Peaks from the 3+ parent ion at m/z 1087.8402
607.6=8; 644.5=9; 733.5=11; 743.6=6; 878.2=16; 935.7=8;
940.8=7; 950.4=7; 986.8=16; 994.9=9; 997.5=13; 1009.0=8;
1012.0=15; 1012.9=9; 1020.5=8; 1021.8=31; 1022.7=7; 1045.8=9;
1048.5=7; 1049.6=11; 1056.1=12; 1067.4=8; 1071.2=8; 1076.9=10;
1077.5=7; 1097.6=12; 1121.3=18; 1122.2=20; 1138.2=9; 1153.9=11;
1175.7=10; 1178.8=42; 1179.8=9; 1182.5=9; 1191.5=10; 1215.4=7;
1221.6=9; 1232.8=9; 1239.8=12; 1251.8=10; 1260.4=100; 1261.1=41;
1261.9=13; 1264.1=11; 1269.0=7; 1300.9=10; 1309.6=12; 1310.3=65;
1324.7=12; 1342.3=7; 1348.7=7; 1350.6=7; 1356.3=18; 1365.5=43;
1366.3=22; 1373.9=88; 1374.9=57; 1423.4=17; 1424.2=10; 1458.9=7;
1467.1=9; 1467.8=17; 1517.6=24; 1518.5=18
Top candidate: VETSVQVYDAQATDGGDKDEGVTYSVTGGANK
Posterior probability: 90%
Modifications: none
Calculated mass: 3260.4957 Da
Precursor error: +0.9 ppm
Intensity explained: 39%
Bonds covered: 13 of 31
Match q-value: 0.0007
Precursor neutral mass: 3260.499 Da
Stretches of unproven order: V1-E2, A10-Q11, A12-T13, G15-V22, T23-Y24, S25-K32
Peak assignments: 1260.4: y25++ | 1373.9: y27++ | 1178.8: y24++ | 1021.8: y21++ | 1517.6: y30++ | 1121.3: y23++ | 1423.4: y28++ | 878.2: y18++ | 1012.0: y30+++ | 997.5: y10 | 1309.6: y26++ | 733.5: y8 | 644.5: b6 | 1467.1: y29++ | 935.7: y19++ | 743.6: b7

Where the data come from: Organisms in this study: Bathymodiolus thermophilus and Bathymodiolus azoricus. Experimental condition: material: gill tissue. For digestion, trypsin was used. Fragments were measured at unit resolution, so match them within 0.5 m/z.